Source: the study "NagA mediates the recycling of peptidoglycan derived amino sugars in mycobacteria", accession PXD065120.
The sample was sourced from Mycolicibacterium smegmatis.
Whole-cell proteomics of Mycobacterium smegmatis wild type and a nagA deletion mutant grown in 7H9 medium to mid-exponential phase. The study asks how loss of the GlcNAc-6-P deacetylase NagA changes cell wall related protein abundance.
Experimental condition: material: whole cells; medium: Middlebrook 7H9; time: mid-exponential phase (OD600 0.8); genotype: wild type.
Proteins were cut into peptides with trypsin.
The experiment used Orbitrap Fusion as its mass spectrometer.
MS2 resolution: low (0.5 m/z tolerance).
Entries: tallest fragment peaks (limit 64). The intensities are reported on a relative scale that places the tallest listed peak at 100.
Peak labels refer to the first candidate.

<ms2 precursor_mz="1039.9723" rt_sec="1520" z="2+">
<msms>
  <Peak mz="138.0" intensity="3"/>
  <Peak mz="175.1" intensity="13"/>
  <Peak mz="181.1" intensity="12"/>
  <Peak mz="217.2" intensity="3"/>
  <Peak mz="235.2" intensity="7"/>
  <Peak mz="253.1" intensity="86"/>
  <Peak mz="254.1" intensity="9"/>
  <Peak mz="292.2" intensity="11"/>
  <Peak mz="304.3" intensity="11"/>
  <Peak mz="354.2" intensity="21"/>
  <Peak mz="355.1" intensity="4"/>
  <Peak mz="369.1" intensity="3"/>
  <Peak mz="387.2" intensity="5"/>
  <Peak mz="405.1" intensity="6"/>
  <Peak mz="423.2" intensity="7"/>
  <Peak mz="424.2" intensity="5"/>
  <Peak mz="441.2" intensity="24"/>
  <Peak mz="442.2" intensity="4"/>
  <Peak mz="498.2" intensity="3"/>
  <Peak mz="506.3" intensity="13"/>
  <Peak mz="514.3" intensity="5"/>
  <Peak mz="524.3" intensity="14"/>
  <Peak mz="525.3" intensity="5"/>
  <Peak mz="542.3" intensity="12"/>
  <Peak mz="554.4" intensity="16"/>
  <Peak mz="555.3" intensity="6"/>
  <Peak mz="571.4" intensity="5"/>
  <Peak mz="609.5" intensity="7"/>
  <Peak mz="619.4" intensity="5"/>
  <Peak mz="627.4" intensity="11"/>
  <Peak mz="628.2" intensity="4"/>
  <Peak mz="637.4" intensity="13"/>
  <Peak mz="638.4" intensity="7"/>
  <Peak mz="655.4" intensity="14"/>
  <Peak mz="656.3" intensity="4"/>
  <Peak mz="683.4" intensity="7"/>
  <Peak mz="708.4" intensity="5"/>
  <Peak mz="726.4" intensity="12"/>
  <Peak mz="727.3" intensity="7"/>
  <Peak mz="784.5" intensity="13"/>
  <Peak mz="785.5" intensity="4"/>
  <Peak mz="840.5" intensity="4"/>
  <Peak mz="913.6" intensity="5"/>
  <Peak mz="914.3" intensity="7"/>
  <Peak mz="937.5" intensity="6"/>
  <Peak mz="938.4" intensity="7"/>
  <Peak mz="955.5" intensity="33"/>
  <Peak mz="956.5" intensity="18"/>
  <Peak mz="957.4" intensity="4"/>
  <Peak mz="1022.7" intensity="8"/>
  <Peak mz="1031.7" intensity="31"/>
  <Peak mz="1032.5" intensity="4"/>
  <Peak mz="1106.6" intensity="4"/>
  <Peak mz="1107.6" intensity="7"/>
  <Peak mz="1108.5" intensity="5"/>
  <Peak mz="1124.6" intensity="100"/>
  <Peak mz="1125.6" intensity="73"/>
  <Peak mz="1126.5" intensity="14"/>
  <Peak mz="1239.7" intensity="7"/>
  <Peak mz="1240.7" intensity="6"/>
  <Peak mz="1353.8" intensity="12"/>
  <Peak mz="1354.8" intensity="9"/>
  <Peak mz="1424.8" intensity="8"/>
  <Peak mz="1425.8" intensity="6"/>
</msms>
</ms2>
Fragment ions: y1 +R 175.1; y2 +E 304.3; y4 +LH 554.4; y5 +E 683.4; y6 +T 784.5; y7 +E 913.6; y9 +PN 1124.6; y10 +D 1239.7; y11 +N 1353.8; y12 +A 1424.8; b2 +HD 253.1; b3 +T 354.2; b5 +ST 542.3; b6 +L 655.4; b7 +A 726.4; b8 +N 840.5; b9 +D 955.5; y9-H2O 1106.6; y9-NH3 1107.6; b2-H2O 235.2; b5-H2O 524.3; b6-H2O 637.4; b7-H2O 708.4; b9-H2O 937.5; b9-NH3 938.4; a5 514.3; a6 627.4; y3 or b4 441.2; b3 M+1 355.1; y4 M+1 555.3; b6-H2O M+1 638.4; b6 M+1 656.3; b7 M+1 727.3; y6 M+1 785.5; b9 M+1 956.5; y9-NH3 M+1 1108.5; y9 M+1 1125.6; y10 M+1 1240.7; y11 M+1 1354.8; y12 M+1 1425.8
ID: HDTSTLANDPNETELHER, probability 99%
Calculated mass: 2077.9301 Da
Bonds covered: 13 of 17
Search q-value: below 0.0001
Protein match: Fatty acid synthase (MSMEI_4637, I7GCU8)
Residues: 2892-2909
Neutral mass: 2077.930 Da
Stretches of unproven order: H1-D2, S4-T5, P10-N11, L15-H16